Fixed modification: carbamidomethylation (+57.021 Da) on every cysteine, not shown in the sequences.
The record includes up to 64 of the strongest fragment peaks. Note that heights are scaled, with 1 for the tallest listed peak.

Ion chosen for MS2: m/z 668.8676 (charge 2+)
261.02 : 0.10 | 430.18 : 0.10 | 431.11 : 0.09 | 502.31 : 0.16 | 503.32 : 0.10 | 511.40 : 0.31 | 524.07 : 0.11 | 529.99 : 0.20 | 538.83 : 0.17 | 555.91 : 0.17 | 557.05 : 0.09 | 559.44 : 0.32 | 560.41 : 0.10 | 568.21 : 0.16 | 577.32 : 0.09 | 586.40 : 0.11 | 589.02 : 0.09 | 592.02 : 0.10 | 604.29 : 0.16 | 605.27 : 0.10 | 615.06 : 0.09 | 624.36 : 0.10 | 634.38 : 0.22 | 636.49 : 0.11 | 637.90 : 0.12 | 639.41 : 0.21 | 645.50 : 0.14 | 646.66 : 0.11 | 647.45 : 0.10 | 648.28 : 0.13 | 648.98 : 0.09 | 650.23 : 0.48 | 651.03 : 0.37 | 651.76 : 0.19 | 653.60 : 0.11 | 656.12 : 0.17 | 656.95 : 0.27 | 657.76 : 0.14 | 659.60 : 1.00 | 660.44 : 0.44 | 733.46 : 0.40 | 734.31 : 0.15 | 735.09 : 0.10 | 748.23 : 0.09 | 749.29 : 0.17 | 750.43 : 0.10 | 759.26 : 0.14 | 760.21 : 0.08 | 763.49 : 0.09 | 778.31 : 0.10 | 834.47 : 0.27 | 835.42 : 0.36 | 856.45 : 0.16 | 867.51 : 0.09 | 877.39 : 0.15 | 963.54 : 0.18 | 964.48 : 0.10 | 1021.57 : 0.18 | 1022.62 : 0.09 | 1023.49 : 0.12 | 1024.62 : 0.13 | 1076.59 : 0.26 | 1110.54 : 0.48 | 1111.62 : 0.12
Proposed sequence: LLSGMYLGDIVR - 0.75; LISGMYLGDIVR - 0.15
These differ only by I and L, which have the same mass.
Measured neutral mass: 1335.721 Da
Assigned peaks (first sequence): {"502.31": "y4 or b5", "555.91": "y10++", "559.44": "y5", "560.41": "y5 isotope", "659.60": "precursor-H2O++", "835.42": "y7", "1023.49": "y9", "1110.54": "y10", "1111.62": "y10 isotope"}

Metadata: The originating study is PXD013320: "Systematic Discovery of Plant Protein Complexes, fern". Species of origin: Ceratopteris richardii. Sample details: run type: fraction series; material: frond extract; extract: native extract, size exclusion chromatography. The peptides result from digestion with trypsin. Instrument used: Orbitrap Fusion. Expect fragment mass errors of up to 0.5 m/z.